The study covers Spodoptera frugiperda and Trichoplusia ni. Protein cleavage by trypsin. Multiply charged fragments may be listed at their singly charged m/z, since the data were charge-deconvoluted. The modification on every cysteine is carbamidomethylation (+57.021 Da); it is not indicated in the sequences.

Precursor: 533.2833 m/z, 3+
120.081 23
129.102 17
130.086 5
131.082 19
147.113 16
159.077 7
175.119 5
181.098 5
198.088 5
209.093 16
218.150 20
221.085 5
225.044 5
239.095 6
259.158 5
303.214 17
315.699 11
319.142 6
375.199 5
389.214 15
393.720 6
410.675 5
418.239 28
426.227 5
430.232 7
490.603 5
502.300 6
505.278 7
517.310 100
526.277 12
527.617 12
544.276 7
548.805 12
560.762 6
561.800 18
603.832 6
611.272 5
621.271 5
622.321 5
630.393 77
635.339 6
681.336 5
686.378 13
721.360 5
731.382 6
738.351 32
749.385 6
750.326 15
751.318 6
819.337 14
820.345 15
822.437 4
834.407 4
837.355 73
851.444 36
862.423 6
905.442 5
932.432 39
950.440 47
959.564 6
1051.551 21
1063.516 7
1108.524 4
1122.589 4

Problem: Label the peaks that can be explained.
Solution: 120.08 (immonium F), 129.10 (y1-H2O), 130.09 (y1-NH3), 147.11 (y1), 209.09 (b2-H2O), 259.16 (y4^2+), 303.21 (y2), 315.70 (y5^2+), 418.24 (y3), 517.31 (y4), 527.62 (precursor-NH3^3+), 548.81 (y9^2+), 603.83 (y10-H2O^2+), 621.27 (b5-H2O), 630.39 (y5), 686.38 (y11^2+), 750.33 (b6-H2O), 751.32 (b6-NH3), 837.36 (b7-H2O), 950.44 (b8-H2O), 959.56 (y8), 1063.52 (b9-H2O)

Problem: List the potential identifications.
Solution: EPFQHESLLVDRK
Certainty: high, 99%